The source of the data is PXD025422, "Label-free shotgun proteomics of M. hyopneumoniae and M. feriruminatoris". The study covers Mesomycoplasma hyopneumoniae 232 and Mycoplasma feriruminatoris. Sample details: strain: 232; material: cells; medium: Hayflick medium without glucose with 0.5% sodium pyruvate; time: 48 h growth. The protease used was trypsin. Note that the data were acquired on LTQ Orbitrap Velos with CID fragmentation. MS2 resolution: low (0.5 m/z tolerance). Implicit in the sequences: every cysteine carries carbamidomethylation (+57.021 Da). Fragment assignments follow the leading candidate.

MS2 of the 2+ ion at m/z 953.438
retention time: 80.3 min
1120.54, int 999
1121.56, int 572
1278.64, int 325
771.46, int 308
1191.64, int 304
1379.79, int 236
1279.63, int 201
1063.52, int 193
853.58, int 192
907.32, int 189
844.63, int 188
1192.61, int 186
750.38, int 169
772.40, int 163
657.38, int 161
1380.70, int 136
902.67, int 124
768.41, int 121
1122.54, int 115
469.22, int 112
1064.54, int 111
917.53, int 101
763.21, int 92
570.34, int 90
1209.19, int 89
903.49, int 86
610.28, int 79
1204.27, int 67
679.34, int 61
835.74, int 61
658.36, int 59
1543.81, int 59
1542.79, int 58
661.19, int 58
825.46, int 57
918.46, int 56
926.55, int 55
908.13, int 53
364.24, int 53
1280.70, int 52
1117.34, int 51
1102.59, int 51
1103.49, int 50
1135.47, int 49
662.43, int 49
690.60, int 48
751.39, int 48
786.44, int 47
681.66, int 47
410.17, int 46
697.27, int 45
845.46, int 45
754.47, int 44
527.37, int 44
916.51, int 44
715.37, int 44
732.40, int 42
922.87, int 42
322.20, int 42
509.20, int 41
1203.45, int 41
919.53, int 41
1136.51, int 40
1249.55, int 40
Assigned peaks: y2 +FR (322.20), y3 +F (469.22), y4 +T (570.34), y5 +S (657.38), y6 +N (771.46), y8 +EY (1063.52), y9 +G (1120.54), y10 +A (1191.64), y11 +S (1278.64), y12 +T (1379.79), y12++ (690.60), y13 +Y (1542.79), y14++ +Y (853.58), b3 +SIY (364.24), b4 +Y (527.37), b6 +TS (715.37), b7 +A (786.44), b10 +GEY (1135.47), b11 +N (1249.55), y6-NH3 (754.47), y7-H2O (916.51), y7-NH3 (917.53), y9-H2O (1102.59), y14-H2O++ (844.63), b4-H2O (509.20), b5-H2O (610.28), b6-H2O (697.27), b7-H2O (768.41), b8-H2O (825.46), y5 iso1 (658.36), y6 iso1 (772.40), y7-NH3 iso1 (918.46), y8 iso1 (1064.54), y9 iso1 (1121.56), b10 iso1 (1136.51), y10 iso1 (1192.61), y11 iso1 (1279.63), y12 iso1 (1380.70), y13 iso1 (1543.81)
Best candidate: SIYYTSAGEYNSTFFR
Estimated probability: 99%
Mods: none
Formula: C88H120N20O28
Bond coverage: 12 of 15
Observed mass: 1904.861 Da
Residues the ladder does not order: S1-I2, E9-Y10, F15-R16